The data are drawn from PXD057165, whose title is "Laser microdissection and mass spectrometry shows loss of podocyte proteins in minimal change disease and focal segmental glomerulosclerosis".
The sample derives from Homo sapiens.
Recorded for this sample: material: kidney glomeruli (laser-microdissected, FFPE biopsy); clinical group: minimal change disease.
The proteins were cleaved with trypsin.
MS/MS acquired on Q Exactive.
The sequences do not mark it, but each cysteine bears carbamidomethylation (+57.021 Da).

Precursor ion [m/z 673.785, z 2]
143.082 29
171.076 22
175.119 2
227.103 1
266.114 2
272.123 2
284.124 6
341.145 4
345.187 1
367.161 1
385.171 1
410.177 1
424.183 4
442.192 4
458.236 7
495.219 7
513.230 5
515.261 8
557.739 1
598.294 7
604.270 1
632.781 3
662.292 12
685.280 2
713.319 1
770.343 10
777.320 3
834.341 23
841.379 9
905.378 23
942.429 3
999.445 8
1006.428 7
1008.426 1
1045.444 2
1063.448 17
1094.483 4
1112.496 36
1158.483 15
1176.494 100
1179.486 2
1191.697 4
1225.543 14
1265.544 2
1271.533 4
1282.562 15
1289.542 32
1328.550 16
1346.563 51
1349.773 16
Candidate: GP[+15.9949]P[+15.9949]GTAGDM[+15.9949]GP[+15.9949]P[+15.9949]GR (confidence 0.75); else other (confidence 0.25)
Measured neutral mass: 1345.555 Da
Marked peaks:
143.082	a2
171.076	b2
175.119	y1
227.103	int(P[+15.9949]P[+15.9949])
266.114	b3-H2O
272.123	int(P[+15.9949]GT)
284.124	b3
341.145	b4
345.187	y3
385.171	int(P[+15.9949]P[+15.9949]GT)
424.183	b5-H2O
442.192	b5
458.236	y4
495.219	b6-H2O
513.230	b6
515.261	y5
598.294	y6-CH4SO
662.292	y6
685.280	b8
713.319	y7-CH4SO
770.343	y8-CH4SO
777.320	y7
834.341	y8
841.379	y9-CH4SO
905.378	y9
942.429	y10-CH4SO
999.445	y11-CH4SO
1006.428	y10
1045.444	y11-H2O
1063.448	y11
1112.496	y12-CH4SO
1158.483	y12-H2O
1176.494	y12
1225.543	y13-CH4SO
1271.533	y13-H2O
1289.542	y13
1346.563	p